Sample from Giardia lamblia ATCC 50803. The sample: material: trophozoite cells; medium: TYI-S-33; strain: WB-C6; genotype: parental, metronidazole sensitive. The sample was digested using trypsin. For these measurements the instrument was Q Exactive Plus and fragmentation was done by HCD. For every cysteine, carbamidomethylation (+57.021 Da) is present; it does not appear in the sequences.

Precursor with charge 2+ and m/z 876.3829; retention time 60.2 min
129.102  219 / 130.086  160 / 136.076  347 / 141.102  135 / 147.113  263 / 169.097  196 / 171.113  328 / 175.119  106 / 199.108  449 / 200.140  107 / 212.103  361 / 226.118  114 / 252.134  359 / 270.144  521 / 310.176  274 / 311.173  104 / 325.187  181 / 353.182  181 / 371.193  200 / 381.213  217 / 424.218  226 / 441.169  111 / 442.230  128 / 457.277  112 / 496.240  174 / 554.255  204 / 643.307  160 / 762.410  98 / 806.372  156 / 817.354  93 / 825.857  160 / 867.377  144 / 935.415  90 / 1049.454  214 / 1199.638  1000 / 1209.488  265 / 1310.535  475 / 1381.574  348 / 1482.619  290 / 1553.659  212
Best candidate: TPATATCNEYFDAYK
Certainty: secure, 99%
Elemental formula: C77H110N18O27S; Theoretical neutral mass: 1750.7509 Da; Share of listed intensity explained: 74%; Cleavages seen: 14 of 14; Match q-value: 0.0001
Interpreted peaks: 147.113 = y1, 310.176 = y2, 381.213 = y3, 496.240 = y4, 643.307 = y5, 806.372 = y6, 935.415 = y7, 1049.454 = y8, 1209.488 = y9, 1310.535 = y10, 1381.574 = y11, 1482.619 = y12, 1553.659 = y13, 825.857 = y14++, 199.108 = b2, 270.144 = b3, 371.193 = b4, 442.230 = b5, 817.354 = b8, 129.102 = y1-H2O, 130.086 = y1-NH3, 252.134 = b3-H2O, 353.182 = b4-H2O, 424.218 = b5-H2O, 171.113 = a2, 867.377 = precursor-H2O++, 141.102 = internal PA-CO, 169.097 = internal PA, 136.076 = immonium Y